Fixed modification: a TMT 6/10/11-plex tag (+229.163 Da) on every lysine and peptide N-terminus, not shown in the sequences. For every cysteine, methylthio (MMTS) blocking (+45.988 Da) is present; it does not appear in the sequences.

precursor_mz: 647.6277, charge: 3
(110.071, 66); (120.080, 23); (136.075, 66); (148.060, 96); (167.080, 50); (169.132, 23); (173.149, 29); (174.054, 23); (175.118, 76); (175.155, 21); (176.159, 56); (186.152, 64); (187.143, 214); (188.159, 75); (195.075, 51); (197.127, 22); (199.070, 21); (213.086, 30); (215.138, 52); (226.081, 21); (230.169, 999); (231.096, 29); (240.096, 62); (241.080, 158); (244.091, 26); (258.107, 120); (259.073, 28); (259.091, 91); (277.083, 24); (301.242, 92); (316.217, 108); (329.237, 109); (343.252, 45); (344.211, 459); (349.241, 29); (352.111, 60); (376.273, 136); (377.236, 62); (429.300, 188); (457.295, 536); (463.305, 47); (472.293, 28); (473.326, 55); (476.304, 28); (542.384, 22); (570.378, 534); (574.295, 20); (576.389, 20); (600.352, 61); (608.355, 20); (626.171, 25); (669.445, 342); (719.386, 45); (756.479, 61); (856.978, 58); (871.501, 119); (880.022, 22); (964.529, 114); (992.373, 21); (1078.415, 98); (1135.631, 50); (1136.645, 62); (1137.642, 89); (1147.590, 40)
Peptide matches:
1) NILVSDM[+15.9949]EM[+15.9949]NEQQE	99%
PTMs: oxidation on M7 and oxidation on M9 | Chemical formula: C75[13C]4H130N19[15N]O32S2 | Matched intensity: 59% | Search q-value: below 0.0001 | Measured neutral mass: 1939.861 Da | Residues the ladder does not order: M7-E8, M9-Q13
Assigned peaks: 148.060 = y1, 344.211 = b1, 457.295 = b2, 570.378 = b3, 669.445 = b4, 756.479 = b5, 871.501 = b6, 1147.590 = b8, 258.107 = y2-H2O, 259.091 = y2-NH3, 316.217 = a1, 429.300 = a2, 542.384 = a3, 226.081 = internal NE-H2O, 244.091 = internal NE, 259.073 = internal M[+15.9949]E-H2O, 277.083 = internal M[+15.9949]E, 230.169 = intact tag

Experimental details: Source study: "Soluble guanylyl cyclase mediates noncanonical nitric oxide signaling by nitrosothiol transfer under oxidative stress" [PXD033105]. Species in the dataset: Mus musculus and Rattus norvegicus. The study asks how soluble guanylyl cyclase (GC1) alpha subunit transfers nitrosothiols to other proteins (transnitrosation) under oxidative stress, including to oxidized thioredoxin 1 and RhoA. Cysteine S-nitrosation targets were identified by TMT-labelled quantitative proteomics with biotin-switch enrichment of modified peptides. The peptides result from digestion with trypsin. MS/MS acquired on Q Exactive HF.